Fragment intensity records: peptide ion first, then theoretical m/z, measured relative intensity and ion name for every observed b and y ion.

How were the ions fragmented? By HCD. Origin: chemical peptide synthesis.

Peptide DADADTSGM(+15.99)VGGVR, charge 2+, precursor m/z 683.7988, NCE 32
175.119	18	y1
187.071	66	b2
302.098	100	b3
331.209	8	y3
373.135	19	b4
388.230	33	y4
389.697	2	y8++
487.299	16	y5
488.162	8	b5
589.210	6	b6
634.334	8	y6
691.356	45	y7
778.388	55	y8
879.435	51	y9
994.462	49	y10
1065.499	17	y11
1180.526	10	y12

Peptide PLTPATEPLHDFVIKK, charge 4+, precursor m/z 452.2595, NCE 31
147.113	22	y1
211.144	21	b2
275.208	12	y2
312.192	40	b3
366.222	18	y9+++
375.231	2	y6++
388.292	8	y3
443.761	38	y7++
480.282	21	b5
487.360	5	y4
498.949	4	y13+++
500.303	11	y8++
548.829	100	y9++
581.329	9	b6
586.801	2	b11++
613.351	5	y10++
634.429	7	y5
663.874	14	y11++
710.372	5	b7
749.456	10	y6
886.515	14	y7
999.599	3	y8
1096.651	4	y9

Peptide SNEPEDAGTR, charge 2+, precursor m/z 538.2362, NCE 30
175.119	6	y1
202.082	42	b2
331.125	18	b3
333.188	10	y3
373.177	31	y7++
404.225	16	y4
519.252	5	y5
648.295	13	y6
745.348	100	y7
874.390	13	y8

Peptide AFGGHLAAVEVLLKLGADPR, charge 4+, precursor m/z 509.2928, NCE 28
175.119	2	y1
219.113	6	b2
272.172	100	y2
276.134	1	b3
327.672	1	b7++
328.206	1	y9+++
363.190	1	b8++
378.722	1	y7++
412.724	1	b9++
435.264	3	y8++
470.215	1	b5
477.246	3	b10++
491.806	4	y9++
515.257	4	y5
526.780	1	b11++
541.340	4	y10++
568.005	1	y16+++
583.299	2	b6
605.861	4	y11++
606.019	17	y18+++
628.341	4	y6
654.336	3	b7
655.042	5	y19+++
690.914	2	y13++
725.373	9	b8
756.436	1	y7
782.975	2	y15++
824.441	5	b9
869.520	1	y8
953.484	7	b10
1052.552	2	b11
1165.636	1	b12

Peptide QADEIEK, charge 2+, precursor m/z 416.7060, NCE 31
147.113	100	y1
200.103	3	b2
276.155	59	y2
389.239	31	y3
518.282	13	y4
633.309	50	y5
704.346	16	y6

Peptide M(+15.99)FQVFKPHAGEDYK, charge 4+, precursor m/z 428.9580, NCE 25
147.113	17	y1
295.111	2	b2
310.176	100	y2
341.656	8	y6++
344.509	1	b8+++
387.195	1	b10+++
397.865	4	y10+++
410.185	3	y7++
423.170	4	b3
425.203	9	y3
430.887	3	y11+++
447.731	9	b7++
458.712	18	y8++
468.552	7	b12+++
473.574	4	y12+++
516.260	1	b8++
522.238	2	b4
522.596	8	y13+++
522.759	6	y9++
554.246	5	y4
596.293	8	y10++
611.267	22	y5
645.828	9	y11++
682.304	9	y6
702.324	3	b12++
819.363	1	y7
894.454	2	b7
916.416	4	y8

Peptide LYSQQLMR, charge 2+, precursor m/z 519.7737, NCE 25
175.119	5	y1
277.155	25	b2
306.159	6	y2
338.184	1	y5++
364.187	4	b3
381.700	7	y6++
419.243	6	y3
463.232	10	y7++
492.245	1	b4
547.302	12	y4
620.304	1	b5
675.361	10	y5
733.388	1	b6
762.393	100	y6
864.428	1	b7
925.456	15	y7